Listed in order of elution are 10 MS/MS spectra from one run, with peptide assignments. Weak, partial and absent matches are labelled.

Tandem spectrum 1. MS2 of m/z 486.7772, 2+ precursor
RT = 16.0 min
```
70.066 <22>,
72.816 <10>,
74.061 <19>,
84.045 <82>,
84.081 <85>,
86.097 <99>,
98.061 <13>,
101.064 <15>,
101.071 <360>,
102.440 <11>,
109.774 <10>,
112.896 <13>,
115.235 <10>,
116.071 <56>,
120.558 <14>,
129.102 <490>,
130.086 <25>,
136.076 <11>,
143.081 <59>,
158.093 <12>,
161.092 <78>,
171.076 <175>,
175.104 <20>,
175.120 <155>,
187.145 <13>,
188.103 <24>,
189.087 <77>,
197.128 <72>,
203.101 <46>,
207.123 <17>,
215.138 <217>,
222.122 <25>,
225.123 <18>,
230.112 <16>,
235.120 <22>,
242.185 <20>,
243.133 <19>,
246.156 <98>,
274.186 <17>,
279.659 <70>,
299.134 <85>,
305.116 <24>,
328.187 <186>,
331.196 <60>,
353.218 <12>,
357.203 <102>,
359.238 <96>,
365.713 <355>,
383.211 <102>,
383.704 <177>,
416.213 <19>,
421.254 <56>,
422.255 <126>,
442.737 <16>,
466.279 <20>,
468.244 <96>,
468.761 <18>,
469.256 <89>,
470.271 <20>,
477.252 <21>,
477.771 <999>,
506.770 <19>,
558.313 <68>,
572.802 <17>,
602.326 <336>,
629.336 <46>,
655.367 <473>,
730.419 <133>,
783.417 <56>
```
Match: ELKDQLAR
Confidence in the match: probable
Next best: none in contention
Modified residues: none; Residues whose order the peaks leave open: D4-Q5
Fragment ions:
| m/z | ion |
|---|---|
| 84.05 | imm. E-H2O |
| 84.08 | imm. K-NH3 |
| 86.10 | imm. L/I |
| 101.07 | imm. Q |
| 158.09 | y1-NH3 |
| 175.12 | y1 |
| 215.14 | a2 |
| 225.12 | b2-H2O |
| 235.12 | b4-NH3^2+ |
| 242.19 | int(LK) |
| 243.13 | b2 |
| 246.16 | y2 |
| 353.22 | b3-H2O |
| 357.20 | y6-NH3^2+ |
| 359.24 | y3 |
| 365.71 | y6^2+ |
| 422.26 | y7^2+ |
| 468.24 | b4-H2O |
| 470.27 | y4-NH3 |
| 477.77 | p-H2O^2+ |
| 602.33 | y5 |
| 730.42 | y6 |

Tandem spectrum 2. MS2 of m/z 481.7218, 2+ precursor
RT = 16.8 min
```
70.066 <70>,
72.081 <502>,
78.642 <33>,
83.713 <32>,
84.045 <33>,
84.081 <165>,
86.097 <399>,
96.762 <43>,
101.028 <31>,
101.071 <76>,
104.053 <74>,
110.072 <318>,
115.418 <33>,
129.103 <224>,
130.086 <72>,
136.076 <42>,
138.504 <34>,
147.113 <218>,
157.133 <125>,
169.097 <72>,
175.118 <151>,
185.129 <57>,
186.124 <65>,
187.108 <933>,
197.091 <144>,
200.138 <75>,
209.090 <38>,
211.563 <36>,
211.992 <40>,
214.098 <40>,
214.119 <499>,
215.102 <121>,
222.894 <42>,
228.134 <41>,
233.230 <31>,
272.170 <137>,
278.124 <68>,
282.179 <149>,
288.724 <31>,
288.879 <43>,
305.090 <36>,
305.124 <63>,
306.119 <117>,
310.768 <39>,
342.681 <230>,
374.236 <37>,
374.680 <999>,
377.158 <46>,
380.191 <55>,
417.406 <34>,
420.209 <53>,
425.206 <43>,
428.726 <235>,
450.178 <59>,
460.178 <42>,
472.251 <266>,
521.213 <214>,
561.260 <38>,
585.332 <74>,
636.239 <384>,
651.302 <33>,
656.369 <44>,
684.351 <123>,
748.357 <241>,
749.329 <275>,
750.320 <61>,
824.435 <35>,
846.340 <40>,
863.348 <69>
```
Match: VNIDAC(+57.02)DR
Confidence in the match: probable
Next best: none in contention
Modified residues: carbamidomethylation on C6; Residues whose order the peaks leave open: V1-N2, C6-D7
Fragment ions:
| m/z | ion |
|---|---|
| 72.08 | imm. V |
| 86.10 | imm. L/I |
| 175.12 | y1 |
| 186.12 | a2 |
| 197.09 | b2-NH3 |
| 214.12 | b2 |
| 425.21 | b4-NH3 |
| 450.18 | y3 |
| 521.21 | y4 |
| 636.24 | y5 |
| 749.33 | y6 |
| 846.34 | y7-NH3 |

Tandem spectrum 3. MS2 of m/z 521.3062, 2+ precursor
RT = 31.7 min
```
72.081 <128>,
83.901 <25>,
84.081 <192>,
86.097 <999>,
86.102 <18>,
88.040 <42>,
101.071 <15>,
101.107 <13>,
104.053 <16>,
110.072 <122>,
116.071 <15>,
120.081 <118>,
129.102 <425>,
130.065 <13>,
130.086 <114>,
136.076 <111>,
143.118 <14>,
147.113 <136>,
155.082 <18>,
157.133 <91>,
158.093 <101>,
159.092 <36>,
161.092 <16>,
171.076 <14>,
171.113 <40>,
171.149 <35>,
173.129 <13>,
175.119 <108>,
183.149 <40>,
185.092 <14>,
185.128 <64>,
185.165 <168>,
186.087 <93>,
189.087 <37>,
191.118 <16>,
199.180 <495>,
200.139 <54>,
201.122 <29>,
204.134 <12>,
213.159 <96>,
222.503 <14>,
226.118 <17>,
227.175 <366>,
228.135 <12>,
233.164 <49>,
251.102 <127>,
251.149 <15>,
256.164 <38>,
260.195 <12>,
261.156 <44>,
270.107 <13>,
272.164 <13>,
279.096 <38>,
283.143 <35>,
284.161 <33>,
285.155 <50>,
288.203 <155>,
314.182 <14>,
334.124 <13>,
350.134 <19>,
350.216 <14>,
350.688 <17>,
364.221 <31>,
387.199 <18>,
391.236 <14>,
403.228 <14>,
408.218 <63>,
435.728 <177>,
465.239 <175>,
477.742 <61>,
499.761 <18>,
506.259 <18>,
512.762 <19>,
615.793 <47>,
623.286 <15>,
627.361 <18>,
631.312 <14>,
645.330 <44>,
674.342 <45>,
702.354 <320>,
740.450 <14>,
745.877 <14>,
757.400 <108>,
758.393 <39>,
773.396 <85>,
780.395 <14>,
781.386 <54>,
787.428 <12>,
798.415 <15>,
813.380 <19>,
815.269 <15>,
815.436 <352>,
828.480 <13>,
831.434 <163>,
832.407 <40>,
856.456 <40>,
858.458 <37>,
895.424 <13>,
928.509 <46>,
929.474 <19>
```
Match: ILIGNQDIR
Confidence in the match: probable
Next best: none in contention
Modified residues: none; Residues whose order the peaks leave open: N5-Q6
Fragment ions:
| m/z | ion |
|---|---|
| 86.10 | imm. L/I |
| 88.04 | imm. D |
| 101.07 | imm. Q |
| 143.12 | int(IG-CO) |
| 158.09 | y1-NH3 |
| 171.11 | int(IG) |
| 175.12 | y1 |
| 199.18 | a2 |
| 227.18 | b2 |
| 285.16 | int(IGN) |
| 288.20 | y2 |
| 403.23 | y3 |
| 408.22 | y7^2+ |
| 645.33 | y5 |
| 702.35 | y6 |
| 798.42 | y7-NH3 |
| 815.44 | y7 |

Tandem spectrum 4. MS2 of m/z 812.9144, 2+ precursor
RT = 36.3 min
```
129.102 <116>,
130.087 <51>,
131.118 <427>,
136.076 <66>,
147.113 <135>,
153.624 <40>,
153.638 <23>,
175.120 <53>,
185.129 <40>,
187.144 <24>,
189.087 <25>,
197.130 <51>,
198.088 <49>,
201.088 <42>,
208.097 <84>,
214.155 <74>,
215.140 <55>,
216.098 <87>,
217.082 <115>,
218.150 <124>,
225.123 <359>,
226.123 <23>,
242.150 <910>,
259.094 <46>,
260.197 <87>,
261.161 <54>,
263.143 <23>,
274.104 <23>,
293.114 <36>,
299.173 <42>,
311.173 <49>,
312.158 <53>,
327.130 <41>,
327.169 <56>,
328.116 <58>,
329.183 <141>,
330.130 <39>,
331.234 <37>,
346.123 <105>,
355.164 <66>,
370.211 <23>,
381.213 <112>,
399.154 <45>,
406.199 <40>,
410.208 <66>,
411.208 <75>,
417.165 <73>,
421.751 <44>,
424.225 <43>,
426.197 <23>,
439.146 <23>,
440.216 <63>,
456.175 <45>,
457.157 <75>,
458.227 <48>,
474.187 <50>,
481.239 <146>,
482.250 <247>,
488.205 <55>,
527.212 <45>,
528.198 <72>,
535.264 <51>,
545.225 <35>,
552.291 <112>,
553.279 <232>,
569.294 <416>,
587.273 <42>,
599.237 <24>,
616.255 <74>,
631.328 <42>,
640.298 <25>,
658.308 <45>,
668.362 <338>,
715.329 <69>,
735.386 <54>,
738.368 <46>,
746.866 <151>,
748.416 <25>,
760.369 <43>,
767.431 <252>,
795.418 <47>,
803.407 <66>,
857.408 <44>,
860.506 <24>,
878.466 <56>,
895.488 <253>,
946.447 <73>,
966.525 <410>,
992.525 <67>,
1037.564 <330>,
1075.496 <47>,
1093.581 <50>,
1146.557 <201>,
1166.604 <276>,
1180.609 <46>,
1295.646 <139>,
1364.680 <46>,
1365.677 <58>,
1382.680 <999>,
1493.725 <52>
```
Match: IQSEEAAQVVSTYAK with an M+1 precursor
Confidence in the match: probable
Next best: none in contention
Modified residues: none; Residues whose order the peaks leave open: I1-Q2, S11-T12
Fragment ions:
| m/z | ion |
|---|---|
| 129.10 | y1-H2O |
| 130.09 | y1-NH3 |
| 136.08 | imm. Y |
| 147.11 | y1 |
| 189.09 | int(ST) |
| 198.09 | int(QS-H2O) |
| 201.09 | int(EA) |
| 214.16 | a2 |
| 216.10 | int(QS) |
| 217.08 | int(SE) |
| 218.15 | y2 |
| 225.12 | b2-NH3 |
| 242.15 | b2 |
| 259.09 | int(EE) |
| 299.17 | int(AQV) |
| 311.17 | b3-H2O |
| 312.16 | b3-NH3 |
| 328.12 | int(SEE-H2O) |
| 329.18 | b3 |
| 330.13 | int(EEA) |
| 346.12 | int(SEE) |
| 370.21 | int(AAQV) |
| 381.21 | y3 |
| 417.17 | int(SEEA) |
| 440.22 | b4-H2O |
| 458.23 | b4 |
| 474.19 | int(QSEE) |
| 569.29 | y5 |
| 587.27 | b5 |
| 640.30 | b6-H2O |
| 658.31 | b6 |
| 668.36 | y6 |
| 746.87 | y14-H2O^2+ |
| 767.43 | y7 |
| 803.41 | p-H2O^2+ |
| 857.41 | b8 |
| 878.47 | y8-NH3 |
| 895.49 | y8 |
| 966.53 | y9 |
| 1037.56 | y10 |
| 1166.60 | y11 |
| 1295.65 | y12 |
| 1364.68 | y13-H2O |
| 1365.68 | y13-H2O iso1 |
| 1382.68 | y13 |
| 1493.73 | y14-NH3 |

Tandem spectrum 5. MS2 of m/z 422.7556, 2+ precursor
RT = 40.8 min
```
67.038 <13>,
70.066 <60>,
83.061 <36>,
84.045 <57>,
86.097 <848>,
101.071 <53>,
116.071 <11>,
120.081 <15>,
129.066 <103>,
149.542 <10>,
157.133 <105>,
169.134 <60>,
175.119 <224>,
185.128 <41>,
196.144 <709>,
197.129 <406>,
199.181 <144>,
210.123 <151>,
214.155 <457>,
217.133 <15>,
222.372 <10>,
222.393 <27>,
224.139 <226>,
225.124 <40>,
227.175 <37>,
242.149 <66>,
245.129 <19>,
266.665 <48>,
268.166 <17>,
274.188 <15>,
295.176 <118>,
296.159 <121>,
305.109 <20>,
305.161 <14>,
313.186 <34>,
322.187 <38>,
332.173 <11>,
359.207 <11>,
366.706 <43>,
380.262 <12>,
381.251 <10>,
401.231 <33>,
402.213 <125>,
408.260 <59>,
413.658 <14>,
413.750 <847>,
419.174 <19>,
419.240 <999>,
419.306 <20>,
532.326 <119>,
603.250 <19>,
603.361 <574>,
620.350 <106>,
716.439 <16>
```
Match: no confident match

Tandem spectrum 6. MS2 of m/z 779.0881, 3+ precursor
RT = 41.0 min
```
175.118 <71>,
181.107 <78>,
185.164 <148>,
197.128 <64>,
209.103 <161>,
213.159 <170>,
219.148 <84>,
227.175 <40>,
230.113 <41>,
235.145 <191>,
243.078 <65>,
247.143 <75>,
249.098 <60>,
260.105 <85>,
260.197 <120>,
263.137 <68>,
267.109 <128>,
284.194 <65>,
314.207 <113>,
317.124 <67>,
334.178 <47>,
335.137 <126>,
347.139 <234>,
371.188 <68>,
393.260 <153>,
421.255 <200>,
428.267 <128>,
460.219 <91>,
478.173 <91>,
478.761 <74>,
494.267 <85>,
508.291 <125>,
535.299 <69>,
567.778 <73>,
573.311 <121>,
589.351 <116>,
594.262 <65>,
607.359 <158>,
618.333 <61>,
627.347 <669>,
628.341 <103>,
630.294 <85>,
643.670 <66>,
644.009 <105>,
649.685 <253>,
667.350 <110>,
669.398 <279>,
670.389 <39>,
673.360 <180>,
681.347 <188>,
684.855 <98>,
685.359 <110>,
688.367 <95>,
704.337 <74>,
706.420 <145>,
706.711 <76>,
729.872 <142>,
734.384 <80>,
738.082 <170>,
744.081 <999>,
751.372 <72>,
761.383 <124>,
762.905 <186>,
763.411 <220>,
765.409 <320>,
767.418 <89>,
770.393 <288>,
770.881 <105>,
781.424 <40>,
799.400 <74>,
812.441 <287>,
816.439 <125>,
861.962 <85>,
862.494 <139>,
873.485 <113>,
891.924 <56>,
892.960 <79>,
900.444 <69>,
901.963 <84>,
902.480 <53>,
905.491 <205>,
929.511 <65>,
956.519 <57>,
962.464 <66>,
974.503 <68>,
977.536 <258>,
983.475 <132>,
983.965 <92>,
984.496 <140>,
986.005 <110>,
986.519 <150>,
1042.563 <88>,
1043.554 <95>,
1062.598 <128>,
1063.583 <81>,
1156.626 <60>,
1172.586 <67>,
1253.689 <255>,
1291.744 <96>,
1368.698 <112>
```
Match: unassigned

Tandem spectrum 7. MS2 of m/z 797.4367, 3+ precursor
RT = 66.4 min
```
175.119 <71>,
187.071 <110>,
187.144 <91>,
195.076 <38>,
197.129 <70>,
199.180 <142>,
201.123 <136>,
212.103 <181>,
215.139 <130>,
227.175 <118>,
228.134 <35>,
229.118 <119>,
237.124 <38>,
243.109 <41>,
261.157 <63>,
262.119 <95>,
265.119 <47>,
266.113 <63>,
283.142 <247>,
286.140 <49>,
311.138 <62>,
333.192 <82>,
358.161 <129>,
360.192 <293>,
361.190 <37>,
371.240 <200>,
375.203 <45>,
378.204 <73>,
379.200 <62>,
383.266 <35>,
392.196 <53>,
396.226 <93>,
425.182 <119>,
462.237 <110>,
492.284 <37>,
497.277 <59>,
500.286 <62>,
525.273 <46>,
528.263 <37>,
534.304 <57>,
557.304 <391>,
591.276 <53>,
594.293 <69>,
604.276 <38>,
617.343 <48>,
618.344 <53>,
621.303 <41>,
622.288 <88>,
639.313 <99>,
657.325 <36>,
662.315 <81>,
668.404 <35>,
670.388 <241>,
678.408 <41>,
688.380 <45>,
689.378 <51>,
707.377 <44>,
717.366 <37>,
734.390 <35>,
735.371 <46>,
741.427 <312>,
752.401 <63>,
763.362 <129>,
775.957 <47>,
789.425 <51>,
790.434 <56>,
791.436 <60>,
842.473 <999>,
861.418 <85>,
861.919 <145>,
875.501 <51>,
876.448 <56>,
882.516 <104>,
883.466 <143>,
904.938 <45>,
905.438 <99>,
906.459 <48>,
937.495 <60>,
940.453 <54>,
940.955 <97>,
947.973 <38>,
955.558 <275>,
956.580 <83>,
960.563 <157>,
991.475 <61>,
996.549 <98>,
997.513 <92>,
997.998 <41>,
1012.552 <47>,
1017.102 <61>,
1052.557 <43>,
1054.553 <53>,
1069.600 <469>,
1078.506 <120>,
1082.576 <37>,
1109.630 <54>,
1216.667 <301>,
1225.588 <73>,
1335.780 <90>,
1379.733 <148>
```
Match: LIVGIGNAEDAEVILGSNVHLEK
Confidence in the match: possible
Next best: none in contention
Fragment ions:
| m/z | ion |
|---|---|
| 199.18 | a2 |
| 227.18 | b2 |
| 383.27 | b4 |
| 791.44 | p-H2O^3+ |
| 883.47 | y8 |
| 947.97 | y18^2+ |
| 996.55 | y9 |
| 1082.58 | y21^2+ |
| 1109.63 | y10 |

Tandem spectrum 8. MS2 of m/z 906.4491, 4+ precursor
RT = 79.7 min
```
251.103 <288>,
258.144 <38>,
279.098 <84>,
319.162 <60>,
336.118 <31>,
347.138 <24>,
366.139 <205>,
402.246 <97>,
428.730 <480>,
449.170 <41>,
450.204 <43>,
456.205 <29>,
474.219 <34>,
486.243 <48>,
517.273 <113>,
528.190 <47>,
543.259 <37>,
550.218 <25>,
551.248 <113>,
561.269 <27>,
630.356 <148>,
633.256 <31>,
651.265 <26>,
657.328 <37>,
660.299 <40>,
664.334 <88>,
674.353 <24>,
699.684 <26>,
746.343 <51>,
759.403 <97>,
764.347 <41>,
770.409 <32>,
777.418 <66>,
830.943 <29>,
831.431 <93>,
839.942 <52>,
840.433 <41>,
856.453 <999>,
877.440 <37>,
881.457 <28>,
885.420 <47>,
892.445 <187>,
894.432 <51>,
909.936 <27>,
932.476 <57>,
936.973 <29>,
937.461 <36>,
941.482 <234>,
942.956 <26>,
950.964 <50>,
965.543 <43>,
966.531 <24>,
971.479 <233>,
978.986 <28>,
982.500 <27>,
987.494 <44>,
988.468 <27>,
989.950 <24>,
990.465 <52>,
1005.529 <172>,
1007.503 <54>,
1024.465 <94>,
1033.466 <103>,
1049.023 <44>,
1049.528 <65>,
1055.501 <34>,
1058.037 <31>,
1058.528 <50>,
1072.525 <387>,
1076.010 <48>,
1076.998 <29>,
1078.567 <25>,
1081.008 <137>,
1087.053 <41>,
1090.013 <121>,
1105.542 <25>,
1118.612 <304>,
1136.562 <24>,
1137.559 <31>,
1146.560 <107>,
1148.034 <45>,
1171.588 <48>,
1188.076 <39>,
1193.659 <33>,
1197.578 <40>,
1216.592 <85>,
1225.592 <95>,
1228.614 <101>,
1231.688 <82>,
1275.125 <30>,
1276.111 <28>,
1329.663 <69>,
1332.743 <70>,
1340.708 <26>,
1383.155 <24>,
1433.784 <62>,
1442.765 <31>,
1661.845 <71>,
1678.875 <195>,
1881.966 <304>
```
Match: no confident match

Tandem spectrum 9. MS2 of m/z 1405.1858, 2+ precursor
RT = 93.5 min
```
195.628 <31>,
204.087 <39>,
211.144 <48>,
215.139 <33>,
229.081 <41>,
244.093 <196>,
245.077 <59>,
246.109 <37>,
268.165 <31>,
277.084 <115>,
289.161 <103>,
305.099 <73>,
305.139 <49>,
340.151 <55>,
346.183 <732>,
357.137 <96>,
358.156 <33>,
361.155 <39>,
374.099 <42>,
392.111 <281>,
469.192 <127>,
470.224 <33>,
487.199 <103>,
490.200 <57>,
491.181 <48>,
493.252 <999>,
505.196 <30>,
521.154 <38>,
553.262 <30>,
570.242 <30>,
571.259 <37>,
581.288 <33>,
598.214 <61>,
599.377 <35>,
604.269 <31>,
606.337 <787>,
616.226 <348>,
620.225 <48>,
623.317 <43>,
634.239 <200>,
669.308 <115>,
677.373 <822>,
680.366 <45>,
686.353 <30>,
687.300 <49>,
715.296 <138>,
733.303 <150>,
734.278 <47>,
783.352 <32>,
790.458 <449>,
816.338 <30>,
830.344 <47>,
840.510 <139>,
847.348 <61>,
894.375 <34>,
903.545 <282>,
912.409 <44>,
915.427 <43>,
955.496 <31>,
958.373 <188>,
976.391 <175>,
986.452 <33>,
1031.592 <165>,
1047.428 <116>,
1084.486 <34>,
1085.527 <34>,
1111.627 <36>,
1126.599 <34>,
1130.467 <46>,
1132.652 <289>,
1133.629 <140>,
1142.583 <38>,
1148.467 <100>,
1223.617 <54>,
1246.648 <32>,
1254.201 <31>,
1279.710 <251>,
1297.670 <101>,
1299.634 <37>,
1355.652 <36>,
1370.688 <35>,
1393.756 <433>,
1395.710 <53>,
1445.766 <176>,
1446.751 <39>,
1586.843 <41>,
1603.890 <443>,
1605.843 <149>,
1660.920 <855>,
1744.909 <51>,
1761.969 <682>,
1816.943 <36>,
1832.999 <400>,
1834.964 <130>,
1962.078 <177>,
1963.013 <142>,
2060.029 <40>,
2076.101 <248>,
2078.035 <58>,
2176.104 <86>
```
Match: no peptide assigned

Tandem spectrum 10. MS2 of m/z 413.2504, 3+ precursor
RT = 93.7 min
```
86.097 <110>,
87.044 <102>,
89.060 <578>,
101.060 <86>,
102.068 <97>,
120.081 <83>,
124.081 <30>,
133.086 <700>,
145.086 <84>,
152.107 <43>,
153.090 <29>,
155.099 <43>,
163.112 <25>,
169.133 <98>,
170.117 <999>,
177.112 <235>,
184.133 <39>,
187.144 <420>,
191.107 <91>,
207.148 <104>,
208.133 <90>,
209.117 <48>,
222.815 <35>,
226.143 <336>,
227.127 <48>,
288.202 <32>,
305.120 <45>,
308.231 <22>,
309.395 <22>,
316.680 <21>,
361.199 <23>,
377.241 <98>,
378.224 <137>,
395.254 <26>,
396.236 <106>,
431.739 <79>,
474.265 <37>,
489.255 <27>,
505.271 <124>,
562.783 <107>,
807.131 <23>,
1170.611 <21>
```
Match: unidentified

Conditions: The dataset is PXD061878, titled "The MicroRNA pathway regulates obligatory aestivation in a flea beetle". Taxon: Psylliodes chrysocephalus. Sample details: material: whole body, adult females (pool of 4). Proteins were proteolysed with trypsin. How were the spectra acquired? On Q Exactive, using HCD.